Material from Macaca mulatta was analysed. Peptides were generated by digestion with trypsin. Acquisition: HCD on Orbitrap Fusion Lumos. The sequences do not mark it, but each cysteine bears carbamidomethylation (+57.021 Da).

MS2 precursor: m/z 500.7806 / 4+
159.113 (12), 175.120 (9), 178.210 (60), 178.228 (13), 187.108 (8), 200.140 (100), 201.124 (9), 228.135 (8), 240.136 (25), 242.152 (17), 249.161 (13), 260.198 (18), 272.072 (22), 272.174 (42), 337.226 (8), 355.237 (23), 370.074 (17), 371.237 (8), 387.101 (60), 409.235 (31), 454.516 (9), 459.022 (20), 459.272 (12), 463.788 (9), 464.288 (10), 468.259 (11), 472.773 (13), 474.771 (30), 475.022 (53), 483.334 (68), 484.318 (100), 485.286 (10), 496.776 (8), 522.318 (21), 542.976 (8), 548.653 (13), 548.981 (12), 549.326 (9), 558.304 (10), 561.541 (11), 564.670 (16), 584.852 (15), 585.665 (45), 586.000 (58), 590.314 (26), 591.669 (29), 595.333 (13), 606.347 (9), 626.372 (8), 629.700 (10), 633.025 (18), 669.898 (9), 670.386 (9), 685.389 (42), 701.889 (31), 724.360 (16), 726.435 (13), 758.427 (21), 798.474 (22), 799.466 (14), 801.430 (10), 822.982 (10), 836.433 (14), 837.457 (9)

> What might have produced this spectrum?
NIEKISM(+15.99)LEKIYIHPR
Conf.: 99%

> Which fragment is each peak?
175.120: y1
272.174: y2
409.235: y3
522.318: y4
798.474: y6
463.788: y7(2+)
584.852: y9(2+)
701.889: y11(2+)
468.259: y11(3+)
758.427: y12(2+)
548.653: y13(3+)
591.669: y14(3+)
228.135: b2
685.389: b6
200.140: a2
484.318: int. IEKI
464.288: y7(2+) iso1

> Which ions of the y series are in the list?
y1, y2, y3, y4, y6, y7, y9, y11, y12, y13 and y14.

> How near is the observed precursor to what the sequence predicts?
The calculated m/z is 500.7804, so the error is +0.4 ppm.